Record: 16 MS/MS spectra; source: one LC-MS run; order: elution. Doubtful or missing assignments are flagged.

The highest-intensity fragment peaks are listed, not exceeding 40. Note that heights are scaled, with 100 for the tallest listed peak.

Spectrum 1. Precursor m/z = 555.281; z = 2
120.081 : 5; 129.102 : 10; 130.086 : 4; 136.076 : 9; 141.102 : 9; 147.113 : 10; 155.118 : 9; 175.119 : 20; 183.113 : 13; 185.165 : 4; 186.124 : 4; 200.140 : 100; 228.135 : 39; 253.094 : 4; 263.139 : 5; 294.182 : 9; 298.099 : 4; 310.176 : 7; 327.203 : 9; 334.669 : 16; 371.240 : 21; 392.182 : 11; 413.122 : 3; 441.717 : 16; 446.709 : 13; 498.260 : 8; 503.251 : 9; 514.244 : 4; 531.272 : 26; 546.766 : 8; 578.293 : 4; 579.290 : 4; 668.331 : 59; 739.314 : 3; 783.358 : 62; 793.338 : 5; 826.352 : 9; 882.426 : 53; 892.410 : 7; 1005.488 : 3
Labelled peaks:
175.119 → y1 +R
371.240 → y3 +PV
531.272 → y4 +C[Carbamidomethyl]
668.331 → y5 +H
334.669 → y5(2+)
783.358 → y6 +D
392.182 → y6(2+)
882.426 → y7 +V
441.717 → y7(2+)
498.260 → y8(2+) +L
228.135 → b2 +NL
327.203 → b3 +V
579.290 → b5 +DH
739.314 → b6 +C[Carbamidomethyl]
514.244 → y4-NH3
310.176 → b3-NH3
200.140 → a2
546.766 → parent-NH3(2+)
253.094 → internal-DH
298.099 → internal-HC[Carbamidomethyl]
413.122 → internal-DHC[Carbamidomethyl]
First choice: NLVDHC[Carbamidomethyl]PVR
Chance of being right: 99%
Calculated mass: 1108.5448 Da
Bonds covered: 7 of 8
From protein: TROVE domain-containing protein (A0A8R1WIG7)
Residues: 568-576
Measured neutral mass: 1108.547 Da

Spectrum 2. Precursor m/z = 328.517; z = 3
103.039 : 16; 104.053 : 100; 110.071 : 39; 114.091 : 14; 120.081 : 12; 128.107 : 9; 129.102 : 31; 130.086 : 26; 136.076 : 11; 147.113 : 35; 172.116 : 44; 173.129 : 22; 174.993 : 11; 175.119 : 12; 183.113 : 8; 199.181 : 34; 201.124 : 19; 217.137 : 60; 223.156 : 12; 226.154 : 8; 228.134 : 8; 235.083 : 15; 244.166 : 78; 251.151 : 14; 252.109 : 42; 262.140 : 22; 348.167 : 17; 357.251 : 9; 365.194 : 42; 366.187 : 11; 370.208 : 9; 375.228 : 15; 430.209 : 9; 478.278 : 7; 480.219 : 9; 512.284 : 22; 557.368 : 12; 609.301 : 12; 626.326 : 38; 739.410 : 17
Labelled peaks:
147.113 → y1 +K
262.140 → y2 +D
375.228 → y3 +I
512.284 → y4 +H
626.326 → y5 +N
739.410 → y6 +I
370.208 → y6(2+)
129.102 → y1-H2O
130.086 → y1-NH3
609.301 → y5-NH3
217.137 → a2
223.156 → internal-HI-CO
228.134 → internal-IN
251.151 → internal-HI
252.109 → internal-NH
365.194 → internal-INH
478.278 → internal-IINH
480.219 → internal-NHID
104.053 → imm(M)
110.071 → imm(H)
First choice: MIINHIDK
Chance of being right: 99%
Calculated mass: 982.5270 Da
Bonds covered: 6 of 7
From protein: T-complex protein 1 subunit theta (791084, A1YM11)
Residues: 55-62
Measured neutral mass: 982.529 Da

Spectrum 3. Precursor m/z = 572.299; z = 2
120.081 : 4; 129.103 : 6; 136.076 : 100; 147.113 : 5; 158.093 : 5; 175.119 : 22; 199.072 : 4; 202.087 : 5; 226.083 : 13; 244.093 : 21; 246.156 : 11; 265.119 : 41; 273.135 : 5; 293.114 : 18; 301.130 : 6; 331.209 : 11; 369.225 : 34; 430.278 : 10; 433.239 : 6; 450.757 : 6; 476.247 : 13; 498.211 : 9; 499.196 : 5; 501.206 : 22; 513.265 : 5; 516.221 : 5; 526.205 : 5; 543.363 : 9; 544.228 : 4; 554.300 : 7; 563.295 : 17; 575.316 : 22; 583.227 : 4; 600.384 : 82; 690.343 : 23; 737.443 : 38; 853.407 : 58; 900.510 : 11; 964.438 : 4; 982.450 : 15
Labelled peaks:
175.119 → y1 +R
331.209 → y3 +GV
430.278 → y4 +V
543.363 → y5 +L
600.384 → y6 +G
737.443 → y7 +H
369.225 → y7(2+)
900.510 → y8 +Y
450.757 → y8(2+)
244.093 → b2 +EN
158.093 → y1-NH3
226.083 → b2-H2O
526.205 → b4-H2O
583.227 → b5-H2O
563.295 → parent-H2O(2+)
273.135 → internal-YH-CO
301.130 → internal-YH
136.076 → imm(Y)
First choice: ENYHGLVGVR
Chance of being right: 99%
Calculated mass: 1142.5833 Da
Bonds covered: 7 of 9
From protein: Protein disulfide-isomerase (erp57, Q587N3)
Residues: 233-242
Measured neutral mass: 1142.583 Da
Further peaks fit a co-eluting peptide: YEYDVTEAR [z=2] - y2 246.156, b2 293.114, y4 476.247, y5 575.316, y6 690.343, y7 853.407, y8 982.450

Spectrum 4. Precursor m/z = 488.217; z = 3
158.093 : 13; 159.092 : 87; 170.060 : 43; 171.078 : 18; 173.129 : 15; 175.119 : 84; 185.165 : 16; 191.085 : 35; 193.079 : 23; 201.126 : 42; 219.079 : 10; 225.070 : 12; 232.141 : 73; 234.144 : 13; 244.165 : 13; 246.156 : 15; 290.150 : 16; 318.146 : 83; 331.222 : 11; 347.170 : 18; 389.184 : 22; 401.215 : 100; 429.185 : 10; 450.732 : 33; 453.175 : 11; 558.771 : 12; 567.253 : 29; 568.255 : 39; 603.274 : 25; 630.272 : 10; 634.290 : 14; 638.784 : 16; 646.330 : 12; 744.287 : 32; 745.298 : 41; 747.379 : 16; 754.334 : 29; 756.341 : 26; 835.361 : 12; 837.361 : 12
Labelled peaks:
175.119 → y1 +R
331.222 → y2 +R
450.732 → y7(2+)
558.771 → y9(2+) +SE
638.784 → y10(2+) +C[Carbamidomethyl]
158.093 → y1-NH3
630.272 → y10-NH3(2+)
159.092 → imm(W)
First choice: WC[Carbamidomethyl]SEPELDDRR
Chance of being right: 99%
Calculated mass: 1461.6307 Da
Bonds covered: 5 of 10
From protein: Cytochrome c1, heme protein, mitochondrial (Q1HQ62)
Residues: 257-267
Measured neutral mass: 1461.629 Da

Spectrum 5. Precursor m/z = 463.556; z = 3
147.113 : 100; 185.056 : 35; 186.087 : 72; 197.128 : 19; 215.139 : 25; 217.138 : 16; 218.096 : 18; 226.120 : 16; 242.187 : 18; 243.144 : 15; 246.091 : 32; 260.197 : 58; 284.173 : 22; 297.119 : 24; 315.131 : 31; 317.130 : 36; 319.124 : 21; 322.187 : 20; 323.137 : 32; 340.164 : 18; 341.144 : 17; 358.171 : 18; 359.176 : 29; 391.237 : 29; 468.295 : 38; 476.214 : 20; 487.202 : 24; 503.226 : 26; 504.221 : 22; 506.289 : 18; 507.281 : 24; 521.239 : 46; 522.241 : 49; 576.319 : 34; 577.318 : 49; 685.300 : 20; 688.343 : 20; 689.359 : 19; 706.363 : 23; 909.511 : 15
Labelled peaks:
147.113 → y1 +K
260.197 → y2 +I
391.237 → y3 +M
576.319 → y5 +AN
358.171 → b3 +DNK
521.239 → b4 +Y
242.187 → y2-H2O
340.164 → b3-H2O
341.144 → b3-NH3
503.226 → b4-H2O
297.119 → internal-EAN-H2O
315.131 → internal-EAN
317.130 → internal-ANM
359.176 → internal-NMI
First choice: DNKYYEANMIK
Chance of being right: 99%
Calculated mass: 1387.6442 Da
Bonds covered: 6 of 10
Measured neutral mass: 1387.646 Da

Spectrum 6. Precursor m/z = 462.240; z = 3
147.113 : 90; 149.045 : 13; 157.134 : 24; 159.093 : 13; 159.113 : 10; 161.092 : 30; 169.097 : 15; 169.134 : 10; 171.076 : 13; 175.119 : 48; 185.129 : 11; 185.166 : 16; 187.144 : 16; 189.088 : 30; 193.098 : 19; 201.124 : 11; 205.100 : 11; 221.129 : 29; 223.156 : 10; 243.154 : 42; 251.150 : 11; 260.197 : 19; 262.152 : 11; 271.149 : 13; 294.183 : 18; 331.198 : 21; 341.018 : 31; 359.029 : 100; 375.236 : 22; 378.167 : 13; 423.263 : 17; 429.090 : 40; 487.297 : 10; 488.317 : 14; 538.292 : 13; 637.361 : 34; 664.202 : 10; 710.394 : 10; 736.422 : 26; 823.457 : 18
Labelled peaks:
147.113 → y1 +K
251.150 → b2 +HL
223.156 → a2
First choice: HLDIFHAEFQK
Chance of being right: 60%
Measured neutral mass: 1383.698 Da

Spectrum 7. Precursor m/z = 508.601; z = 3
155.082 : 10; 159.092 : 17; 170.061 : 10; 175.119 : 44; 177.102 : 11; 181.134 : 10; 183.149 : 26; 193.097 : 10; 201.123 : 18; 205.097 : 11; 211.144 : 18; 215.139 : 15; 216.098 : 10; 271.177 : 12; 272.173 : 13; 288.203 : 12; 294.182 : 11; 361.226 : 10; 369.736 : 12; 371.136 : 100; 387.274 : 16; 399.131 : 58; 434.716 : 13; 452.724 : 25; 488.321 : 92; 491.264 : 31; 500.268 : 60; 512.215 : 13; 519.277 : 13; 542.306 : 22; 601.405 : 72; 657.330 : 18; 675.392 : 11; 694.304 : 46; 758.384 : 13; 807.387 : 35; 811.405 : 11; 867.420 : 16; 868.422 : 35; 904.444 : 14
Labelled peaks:
175.119 → y1 +R
272.173 → y2 +P
542.306 → y5 +GNV
657.330 → y6 +D
758.384 → y7 +T
First choice: GAQEIPGLTDGNVPR
Chance of being right: 90%
Calculated mass: 1522.7740 Da
Bonds covered: 5 of 14
From protein: 40S ribosomal protein S6 (RpS6, Q5UAN8)
Residues: 117-131
Measured neutral mass: 1522.781 Da

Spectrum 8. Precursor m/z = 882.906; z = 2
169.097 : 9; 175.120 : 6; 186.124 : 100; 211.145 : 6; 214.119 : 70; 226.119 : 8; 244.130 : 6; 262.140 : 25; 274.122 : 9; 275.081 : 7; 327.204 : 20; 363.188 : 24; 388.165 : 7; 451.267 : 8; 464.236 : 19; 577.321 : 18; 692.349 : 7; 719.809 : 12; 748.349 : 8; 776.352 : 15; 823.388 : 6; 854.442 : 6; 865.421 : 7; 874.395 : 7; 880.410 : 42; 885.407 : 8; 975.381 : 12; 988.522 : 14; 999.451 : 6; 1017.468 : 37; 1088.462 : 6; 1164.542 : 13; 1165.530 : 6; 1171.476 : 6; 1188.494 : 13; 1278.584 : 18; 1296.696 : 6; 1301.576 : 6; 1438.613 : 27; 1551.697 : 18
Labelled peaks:
262.140 → y2 +DK
363.188 → y3 +T
464.236 → y4 +T
577.321 → y5 +L
692.349 → y6 +D
823.388 → y7 +M
880.410 → y8 +G
1017.468 → y9 +H
1164.542 → y10 +F
1278.584 → y11 +N
1438.613 → y12 +C[Carbamidomethyl]
719.809 → y12(2+)
1551.697 → y13 +L
776.352 → y13(2+)
214.119 → b2 +NV
327.204 → b3 +L
748.349 → b6 +C[Carbamidomethyl]NF
885.407 → b7 +H
1188.494 → b10 +GMD
1301.576 → b11 +L
244.130 → y2-H2O
999.451 → y9-H2O
1171.476 → b10-NH3
186.124 → a2
874.395 → parent-NH3(2+)
274.122 → internal-LC[Carbamidomethyl]
275.081 → internal-C[Carbamidomethyl]N
388.165 → internal-LC[Carbamidomethyl]N
First choice: NVLC[Carbamidomethyl]NFHGMDLTTDK
Chance of being right: 99%
Calculated mass: 1763.7971 Da
Bonds covered: 12 of 14
From protein: Small ribosomal subunit protein eS1 (Q64FN2)
Residues: 98-112
Measured neutral mass: 1763.797 Da

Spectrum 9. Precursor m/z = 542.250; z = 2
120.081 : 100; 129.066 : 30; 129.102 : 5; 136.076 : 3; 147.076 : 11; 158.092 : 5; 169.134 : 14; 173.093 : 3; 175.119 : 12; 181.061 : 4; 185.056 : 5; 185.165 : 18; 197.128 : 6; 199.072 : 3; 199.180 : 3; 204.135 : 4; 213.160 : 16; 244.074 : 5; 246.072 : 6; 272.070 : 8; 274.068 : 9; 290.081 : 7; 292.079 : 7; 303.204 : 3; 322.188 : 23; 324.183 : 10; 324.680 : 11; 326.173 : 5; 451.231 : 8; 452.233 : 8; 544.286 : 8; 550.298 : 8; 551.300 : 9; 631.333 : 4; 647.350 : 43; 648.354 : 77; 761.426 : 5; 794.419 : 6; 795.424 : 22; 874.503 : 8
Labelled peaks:
175.119 → y1 +R
322.188 → y2 +F
451.231 → y3 +E
550.298 → y4 +V
647.350 → y5 +P
324.183 → y5(2+)
794.419 → y6 +F
290.081 → b2 +EC[Carbamidomethyl]
158.092 → y1-NH3
272.070 → b2-H2O
169.134 → internal-PV-CO
197.128 → internal-PV
326.173 → internal-PVE
120.081 → imm(F)
First choice: EC[Carbamidomethyl]FPVEFR
Chance of being right: 99%
Calculated mass: 1082.4855 Da
Bonds covered: 6 of 7
From protein: 30K protein 3 (H9B436)
Residues: 92-99
Measured neutral mass: 1082.485 Da

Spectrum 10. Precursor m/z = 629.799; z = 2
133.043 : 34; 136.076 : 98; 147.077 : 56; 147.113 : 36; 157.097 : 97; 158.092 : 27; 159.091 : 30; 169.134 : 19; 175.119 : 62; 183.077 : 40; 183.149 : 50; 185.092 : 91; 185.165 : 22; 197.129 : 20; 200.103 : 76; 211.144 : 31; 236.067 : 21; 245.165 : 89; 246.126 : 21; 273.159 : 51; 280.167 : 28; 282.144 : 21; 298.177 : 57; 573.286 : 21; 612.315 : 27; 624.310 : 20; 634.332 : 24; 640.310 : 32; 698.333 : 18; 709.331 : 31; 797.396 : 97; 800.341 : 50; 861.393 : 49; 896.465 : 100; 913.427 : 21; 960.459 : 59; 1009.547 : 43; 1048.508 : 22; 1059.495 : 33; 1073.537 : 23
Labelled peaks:
147.077 → y2 +GA
1059.495 → y11
200.103 → b2 +AQ
183.077 → b2-NH3
133.043 → imm(C(cam))
First choice: AQPPSGPGFC[Carbamidomethyl]LGA
Chance of being right: 60%
Measured neutral mass: 1257.583 Da

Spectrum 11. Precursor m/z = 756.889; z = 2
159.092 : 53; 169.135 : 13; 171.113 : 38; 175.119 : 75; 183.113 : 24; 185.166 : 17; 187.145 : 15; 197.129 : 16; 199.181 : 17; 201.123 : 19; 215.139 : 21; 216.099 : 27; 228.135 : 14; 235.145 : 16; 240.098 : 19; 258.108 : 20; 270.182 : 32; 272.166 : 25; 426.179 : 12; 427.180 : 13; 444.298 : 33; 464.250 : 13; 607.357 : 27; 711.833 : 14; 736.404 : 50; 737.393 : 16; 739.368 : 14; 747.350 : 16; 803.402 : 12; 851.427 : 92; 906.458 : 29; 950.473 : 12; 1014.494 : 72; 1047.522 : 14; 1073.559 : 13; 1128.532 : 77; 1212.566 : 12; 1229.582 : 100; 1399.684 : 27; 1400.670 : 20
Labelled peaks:
175.119 → y1 +R
444.298 → y4 +GLV
607.357 → y5 +Y
736.404 → y6 +E
851.427 → y7 +D
1014.494 → y8 +Y
1128.532 → y9 +N
1229.582 → y10 +T
1399.684 → y12 +GI
171.113 → b2 +IG
1212.566 → y10-NH3
187.145 → internal-IT-CO
197.129 → internal-IT-H2O
215.139 → internal-IT
216.099 → internal-TN
270.182 → internal-GLV
First choice: IGITNYDEYGLVR
Chance of being right: 99%
Calculated mass: 1511.7620 Da
Bonds covered: 10 of 12
Measured neutral mass: 1511.763 Da

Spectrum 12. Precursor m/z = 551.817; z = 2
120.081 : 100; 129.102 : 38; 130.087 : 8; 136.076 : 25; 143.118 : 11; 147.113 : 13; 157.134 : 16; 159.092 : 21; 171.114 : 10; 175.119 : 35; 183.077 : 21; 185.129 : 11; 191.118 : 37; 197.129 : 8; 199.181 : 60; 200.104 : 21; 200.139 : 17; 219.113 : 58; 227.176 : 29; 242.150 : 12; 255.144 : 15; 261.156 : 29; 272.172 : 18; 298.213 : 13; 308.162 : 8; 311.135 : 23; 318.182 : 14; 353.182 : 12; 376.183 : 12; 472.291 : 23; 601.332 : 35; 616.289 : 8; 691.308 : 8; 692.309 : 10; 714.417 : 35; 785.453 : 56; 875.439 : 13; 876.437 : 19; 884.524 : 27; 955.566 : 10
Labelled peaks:
175.119 → y1 +R
272.172 → y2 +P
472.291 → y4 +SI
601.332 → y5 +E
714.417 → y6 +L
785.453 → y7 +A
884.524 → y8 +V
955.566 → y9 +A
219.113 → b2 +FA
318.182 → b3 +V
255.144 → y2-NH3
191.118 → a2
143.118 → internal-AV-CO
157.134 → internal-AL-CO
171.114 → internal-AV
185.129 → internal-AL
242.150 → internal-AVA
120.081 → imm(F)
First choice: FAVALESIPR
Chance of being right: 99%
Calculated mass: 1101.6182 Da
Bonds covered: 8 of 9
From protein: T-complex protein 1 subunit theta (791084, A1YM11)
Residues: 441-450
Measured neutral mass: 1101.619 Da

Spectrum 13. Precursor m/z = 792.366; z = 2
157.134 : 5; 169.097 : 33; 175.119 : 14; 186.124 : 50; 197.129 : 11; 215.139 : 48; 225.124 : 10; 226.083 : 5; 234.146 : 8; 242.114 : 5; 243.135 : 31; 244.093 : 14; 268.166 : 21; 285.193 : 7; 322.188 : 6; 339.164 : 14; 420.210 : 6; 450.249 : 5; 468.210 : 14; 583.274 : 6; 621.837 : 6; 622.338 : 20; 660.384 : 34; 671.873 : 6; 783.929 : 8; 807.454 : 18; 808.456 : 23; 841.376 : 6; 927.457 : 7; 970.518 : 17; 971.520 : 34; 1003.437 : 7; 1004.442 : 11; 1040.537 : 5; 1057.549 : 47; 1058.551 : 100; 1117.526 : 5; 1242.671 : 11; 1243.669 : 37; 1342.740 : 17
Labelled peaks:
234.146 → y2 +SK
420.210 → y4 +GE
583.274 → y5 +Y
1003.437 → y8 +YEQ
225.124 → b2 +[Gln->pyro-Glu]-QL
339.164 → b3 +N
468.210 → b4 +E
197.129 → a2
First choice: [Gln->pyro-Glu]-QLNELYEQYGESK
Chance of being right: 90%
Calculated mass: 1582.7151 Da
Bonds covered: 7 of 12
From protein: Glutathione peroxidase (gpx, Q4H1F9)
Residues: 85-97
Measured neutral mass: 1582.717 Da

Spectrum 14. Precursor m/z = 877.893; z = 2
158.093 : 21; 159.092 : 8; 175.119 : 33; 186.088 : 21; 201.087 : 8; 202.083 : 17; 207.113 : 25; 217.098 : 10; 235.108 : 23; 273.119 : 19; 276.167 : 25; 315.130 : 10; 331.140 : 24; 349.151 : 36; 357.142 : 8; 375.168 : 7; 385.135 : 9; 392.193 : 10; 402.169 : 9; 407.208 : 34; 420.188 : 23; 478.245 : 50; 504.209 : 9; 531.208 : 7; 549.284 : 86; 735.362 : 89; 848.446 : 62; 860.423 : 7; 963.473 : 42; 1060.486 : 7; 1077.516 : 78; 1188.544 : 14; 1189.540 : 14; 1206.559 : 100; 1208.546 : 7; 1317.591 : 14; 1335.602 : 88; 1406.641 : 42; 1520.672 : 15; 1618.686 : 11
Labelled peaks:
175.119 → y1 +R
276.167 → y2 +T
407.208 → y3 +M
478.245 → y4 +A
549.284 → y5 +A
735.362 → y6 +W
848.446 → y7 +L
963.473 → y8 +D
1077.516 → y9 +N
1206.559 → y10 +E
1335.602 → y11 +E
1406.641 → y12 +A
1520.672 → y13 +N
235.108 → b2 +FS
349.151 → b3 +N
420.188 → b4 +A
158.093 → y1-NH3
1060.486 → y9-NH3
1188.544 → y10-H2O
1189.540 → y10-NH3
1317.591 → y11-H2O
217.098 → b2-H2O
331.140 → b3-H2O
207.113 → a2
392.193 → a4
186.088 → internal-NA
201.087 → internal-AE
202.083 → internal-SN
273.119 → internal-SNA
315.130 → internal-NAE
375.168 → internal-AAMT
159.092 → imm(W)
First choice: FSNAEENDLWAAMTR
Chance of being right: 99%
Calculated mass: 1753.7730 Da
Bonds covered: 13 of 14
Measured neutral mass: 1753.771 Da

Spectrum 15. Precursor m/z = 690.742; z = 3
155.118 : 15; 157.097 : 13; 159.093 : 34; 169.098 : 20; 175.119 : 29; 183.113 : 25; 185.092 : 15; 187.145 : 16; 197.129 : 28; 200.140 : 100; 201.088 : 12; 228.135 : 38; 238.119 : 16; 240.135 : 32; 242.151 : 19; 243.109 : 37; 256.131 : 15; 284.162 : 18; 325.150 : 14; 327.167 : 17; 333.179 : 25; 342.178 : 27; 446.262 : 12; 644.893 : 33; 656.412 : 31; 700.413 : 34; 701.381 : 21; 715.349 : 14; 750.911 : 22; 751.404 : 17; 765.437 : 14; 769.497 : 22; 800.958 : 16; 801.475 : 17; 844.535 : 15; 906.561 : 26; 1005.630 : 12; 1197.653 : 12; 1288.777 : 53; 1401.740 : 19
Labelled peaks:
175.119 → y1 +R
656.412 → y6
769.497 → y7 +I
906.561 → y8 +H
1005.630 → y9 +V
1288.777 → y12 +PSV
644.893 → y12(2+)
700.413 → y13-NH3(2+)
197.129 → b2-H2O
284.162 → b3-H2O
187.145 → a2
238.119 → internal-SPA-H2O
240.135 → internal-PAA
256.131 → internal-SPA
327.167 → internal-SPAA
First choice: LTSPAAIQPSVVHITGPLIR
Chance of being right: 90%
Calculated mass: 2069.1997 Da
Bonds covered: 6 of 19
From protein: TOG domain-containing protein (A0A8R2LZP2)
Residues: 2286-2305
Measured neutral mass: 2069.204 Da
Further peaks fit a co-eluting peptide: NLNQVVGFSEHSVVLLGEK [z=3] - b2 228.135, y3 333.179, b3 342.178, y4 446.262, y11 1197.653, y13 1401.740

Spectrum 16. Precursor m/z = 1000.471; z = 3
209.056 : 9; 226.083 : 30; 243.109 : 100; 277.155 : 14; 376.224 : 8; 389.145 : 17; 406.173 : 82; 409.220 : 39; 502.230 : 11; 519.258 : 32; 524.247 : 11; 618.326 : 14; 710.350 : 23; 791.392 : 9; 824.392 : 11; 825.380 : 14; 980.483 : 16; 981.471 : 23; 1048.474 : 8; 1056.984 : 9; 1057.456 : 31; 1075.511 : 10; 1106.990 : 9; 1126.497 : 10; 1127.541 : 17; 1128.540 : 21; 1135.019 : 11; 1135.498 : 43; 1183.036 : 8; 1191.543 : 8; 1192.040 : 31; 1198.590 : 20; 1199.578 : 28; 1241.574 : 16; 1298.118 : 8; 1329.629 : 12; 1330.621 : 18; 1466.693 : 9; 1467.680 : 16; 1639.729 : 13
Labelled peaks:
791.392 → y7
1467.680 → b12
First choice: ALTITAYYDEYYNQQNSGILTDATDR
Chance of being right: 60%
Measured neutral mass: 2998.391 Da

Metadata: Taxonomy: Bombyx mori. Digestion was done with trypsin. Recorded with HCD fragmentation (instrument: Orbitrap Exploris 480).